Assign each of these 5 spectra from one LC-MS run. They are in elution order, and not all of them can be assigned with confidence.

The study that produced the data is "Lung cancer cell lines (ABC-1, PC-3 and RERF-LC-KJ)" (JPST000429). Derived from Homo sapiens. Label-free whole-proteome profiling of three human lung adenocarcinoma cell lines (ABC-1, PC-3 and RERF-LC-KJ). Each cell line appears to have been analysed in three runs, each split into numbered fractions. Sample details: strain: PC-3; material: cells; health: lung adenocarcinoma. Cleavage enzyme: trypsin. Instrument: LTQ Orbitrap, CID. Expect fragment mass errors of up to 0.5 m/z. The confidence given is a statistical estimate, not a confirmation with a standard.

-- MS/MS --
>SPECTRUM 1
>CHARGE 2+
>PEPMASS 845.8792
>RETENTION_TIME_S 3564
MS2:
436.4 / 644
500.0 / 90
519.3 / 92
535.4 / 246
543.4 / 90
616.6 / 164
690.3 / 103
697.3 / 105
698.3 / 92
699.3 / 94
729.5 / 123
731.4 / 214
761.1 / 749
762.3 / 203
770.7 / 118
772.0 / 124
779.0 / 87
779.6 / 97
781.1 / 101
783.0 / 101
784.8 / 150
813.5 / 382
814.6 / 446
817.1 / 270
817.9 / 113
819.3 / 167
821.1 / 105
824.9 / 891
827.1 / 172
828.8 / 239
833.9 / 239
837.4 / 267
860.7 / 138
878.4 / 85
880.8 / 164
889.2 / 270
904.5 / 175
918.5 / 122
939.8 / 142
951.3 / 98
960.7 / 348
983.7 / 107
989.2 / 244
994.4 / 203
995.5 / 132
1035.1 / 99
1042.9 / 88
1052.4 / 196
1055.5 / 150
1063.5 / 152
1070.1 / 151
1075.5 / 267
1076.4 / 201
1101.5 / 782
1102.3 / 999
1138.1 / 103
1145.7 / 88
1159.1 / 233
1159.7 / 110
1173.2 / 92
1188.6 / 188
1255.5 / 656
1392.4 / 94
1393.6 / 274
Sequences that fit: {"AVQGM[+15.9949]LDFDYVC[+71.0371]SR": 0.90}
Source protein: ATP-citrate synthase (ACLY, P53396)
Peaks accounted for: y12^2+ at 761.1; b11 at 1255.5; y3 at 436.4; y6 at 813.5; y7 at 960.7; y8 at 1075.5; y4 at 535.4; b7 at 731.4; y8 isotope at 1076.4; y9 at 1188.6; b6 at 616.6; b8 at 878.4

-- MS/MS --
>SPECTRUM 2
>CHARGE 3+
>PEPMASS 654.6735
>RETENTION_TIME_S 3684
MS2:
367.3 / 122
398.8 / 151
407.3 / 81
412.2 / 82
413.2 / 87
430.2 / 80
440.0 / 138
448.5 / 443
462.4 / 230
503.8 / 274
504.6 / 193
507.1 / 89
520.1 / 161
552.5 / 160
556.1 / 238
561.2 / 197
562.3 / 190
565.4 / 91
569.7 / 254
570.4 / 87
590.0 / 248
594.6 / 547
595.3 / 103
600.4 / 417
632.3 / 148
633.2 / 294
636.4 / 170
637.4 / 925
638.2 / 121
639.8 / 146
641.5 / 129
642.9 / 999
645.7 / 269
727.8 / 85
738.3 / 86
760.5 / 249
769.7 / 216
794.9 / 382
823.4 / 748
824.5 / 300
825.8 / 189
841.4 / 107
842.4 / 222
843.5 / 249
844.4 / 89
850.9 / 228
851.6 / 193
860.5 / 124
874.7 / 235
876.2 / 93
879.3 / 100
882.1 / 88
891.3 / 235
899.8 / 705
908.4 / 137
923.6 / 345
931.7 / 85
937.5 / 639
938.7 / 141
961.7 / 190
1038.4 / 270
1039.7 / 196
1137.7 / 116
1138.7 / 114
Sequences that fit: {"IFITMMSKSVRM(+15.99)M(+15.99)LNK": 0.70, "IFITM(+15.99)M(+15.99)SKSVRMMLNK": 0.10}
The peaks do not settle the modification site.
Peaks accounted for for the leading candidate: b15-H2O^2+ at 899.8; y13^2+ or b13^2+ at 794.9; y7 at 923.6; y9^2+ or b10^2+ at 569.7; b9 at 1039.7; y14^2+ or b14^2+ at 851.6; b15^2+ at 908.4

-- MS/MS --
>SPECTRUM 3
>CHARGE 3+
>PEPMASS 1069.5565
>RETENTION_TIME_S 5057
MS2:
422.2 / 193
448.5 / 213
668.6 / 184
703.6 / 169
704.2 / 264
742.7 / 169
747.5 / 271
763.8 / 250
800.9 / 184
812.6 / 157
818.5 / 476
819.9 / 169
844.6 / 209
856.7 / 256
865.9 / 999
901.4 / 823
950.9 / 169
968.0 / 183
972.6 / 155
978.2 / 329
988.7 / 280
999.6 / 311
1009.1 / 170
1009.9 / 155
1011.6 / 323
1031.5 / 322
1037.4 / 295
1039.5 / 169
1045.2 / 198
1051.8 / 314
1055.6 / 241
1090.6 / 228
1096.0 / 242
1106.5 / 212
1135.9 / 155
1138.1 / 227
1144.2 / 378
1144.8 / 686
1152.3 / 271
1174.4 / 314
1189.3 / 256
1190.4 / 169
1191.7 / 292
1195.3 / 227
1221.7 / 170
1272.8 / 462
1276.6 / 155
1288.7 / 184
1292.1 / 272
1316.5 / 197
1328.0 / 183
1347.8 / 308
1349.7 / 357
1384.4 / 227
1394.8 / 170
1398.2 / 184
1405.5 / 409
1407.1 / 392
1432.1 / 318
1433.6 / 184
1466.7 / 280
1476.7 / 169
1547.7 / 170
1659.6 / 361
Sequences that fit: {"EQGVLTGM(+15.99)NETSAVIIAAPQNFTPSVIFQK": 0.60}
Peaks accounted for: b17^2+ at 865.9; b18^2+ at 901.4; b22^2+ at 1144.8; y7 at 818.5; y12 at 1405.5; b16 at 1659.6; y6-NH3 at 704.2; b17-H2O^2+ at 856.7; b23^2+ at 1195.3; b13-H2O at 1316.5; y3 at 422.2; b14 at 1433.6; y14 at 1547.7; y13 at 1476.7; y18^2+ at 972.6

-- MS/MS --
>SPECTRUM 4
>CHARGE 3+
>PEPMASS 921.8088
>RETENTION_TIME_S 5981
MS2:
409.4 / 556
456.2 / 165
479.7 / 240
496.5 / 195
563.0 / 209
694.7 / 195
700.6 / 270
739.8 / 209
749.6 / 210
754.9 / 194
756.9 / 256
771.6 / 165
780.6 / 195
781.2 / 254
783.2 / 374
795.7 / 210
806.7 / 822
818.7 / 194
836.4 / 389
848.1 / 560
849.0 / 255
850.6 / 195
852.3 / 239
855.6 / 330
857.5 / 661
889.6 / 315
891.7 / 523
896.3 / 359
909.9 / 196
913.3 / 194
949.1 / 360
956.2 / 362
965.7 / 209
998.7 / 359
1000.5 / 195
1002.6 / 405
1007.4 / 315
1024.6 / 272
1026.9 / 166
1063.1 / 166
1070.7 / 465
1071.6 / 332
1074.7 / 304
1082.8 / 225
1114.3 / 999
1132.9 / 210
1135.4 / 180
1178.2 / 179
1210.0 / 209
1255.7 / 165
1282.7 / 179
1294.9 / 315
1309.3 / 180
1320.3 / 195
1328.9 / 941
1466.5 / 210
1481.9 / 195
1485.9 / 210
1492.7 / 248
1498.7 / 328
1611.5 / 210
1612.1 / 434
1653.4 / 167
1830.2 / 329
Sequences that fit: {"VSM(+15.99)PTENIVLEVAVLSTEGQIQDFK": 0.60}
Peaks accounted for: b21^2+ at 1114.3; b12 at 1328.9; b15^2+ at 806.7; y3 at 409.4; b17-H2O^2+ at 891.7; b15 at 1612.1; b18-H2O^2+ at 956.2; b13^2+ at 700.6; b10-H2O at 1082.8; b24^2+ at 1309.3; b22^2+ at 1178.2

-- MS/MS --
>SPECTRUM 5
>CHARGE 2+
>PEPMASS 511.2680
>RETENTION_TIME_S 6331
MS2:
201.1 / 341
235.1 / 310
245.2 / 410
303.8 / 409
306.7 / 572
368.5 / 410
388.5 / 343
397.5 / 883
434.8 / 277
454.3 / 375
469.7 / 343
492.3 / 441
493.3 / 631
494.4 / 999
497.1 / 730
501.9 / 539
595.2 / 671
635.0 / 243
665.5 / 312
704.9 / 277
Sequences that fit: unknown